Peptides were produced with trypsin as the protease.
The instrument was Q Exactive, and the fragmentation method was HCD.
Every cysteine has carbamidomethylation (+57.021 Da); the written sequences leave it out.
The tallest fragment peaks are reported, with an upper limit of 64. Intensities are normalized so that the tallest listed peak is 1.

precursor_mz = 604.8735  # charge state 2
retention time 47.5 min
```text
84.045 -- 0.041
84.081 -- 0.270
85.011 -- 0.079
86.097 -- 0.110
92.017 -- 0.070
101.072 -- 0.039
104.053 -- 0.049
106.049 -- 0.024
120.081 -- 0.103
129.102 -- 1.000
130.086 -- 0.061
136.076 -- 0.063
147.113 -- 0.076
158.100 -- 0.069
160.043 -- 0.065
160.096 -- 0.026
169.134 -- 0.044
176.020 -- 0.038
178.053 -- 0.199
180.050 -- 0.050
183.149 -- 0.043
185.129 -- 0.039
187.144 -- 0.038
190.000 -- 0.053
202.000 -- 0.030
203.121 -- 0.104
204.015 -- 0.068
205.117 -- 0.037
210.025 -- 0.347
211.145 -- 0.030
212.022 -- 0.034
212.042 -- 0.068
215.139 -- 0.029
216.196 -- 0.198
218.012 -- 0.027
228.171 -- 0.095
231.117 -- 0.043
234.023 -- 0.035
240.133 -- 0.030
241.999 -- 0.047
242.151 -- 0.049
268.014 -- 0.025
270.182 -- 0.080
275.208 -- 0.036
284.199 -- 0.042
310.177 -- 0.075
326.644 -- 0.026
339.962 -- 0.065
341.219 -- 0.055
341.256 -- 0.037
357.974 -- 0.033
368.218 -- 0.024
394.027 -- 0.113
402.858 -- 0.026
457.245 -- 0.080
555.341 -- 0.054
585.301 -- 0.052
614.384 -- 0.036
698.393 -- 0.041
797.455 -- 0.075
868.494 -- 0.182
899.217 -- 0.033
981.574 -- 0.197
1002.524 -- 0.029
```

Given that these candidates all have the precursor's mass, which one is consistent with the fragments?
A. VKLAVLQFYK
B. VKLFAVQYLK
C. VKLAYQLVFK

Candidate A: VKLAVLQFYK.

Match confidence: confident, 99%
Ion assignments: y1-H2O = 129.102; imm K-NH3 = 84.081; y8 = 981.574; y7 = 868.494; imm L/I = 86.097; imm F = 120.081; b2 = 228.171; y3 = 457.245; y1 = 147.113; y2 = 310.177; y6 = 797.455; imm Y = 136.076; y1-NH3 = 130.086; int VLQ = 341.219; y9++ = 555.341; y4 = 585.301; int LAV = 284.199; y5 = 698.393; imm Q-NH3 = 84.045; imm Q = 101.072; b3 = 341.256; b2-NH3 = 211.145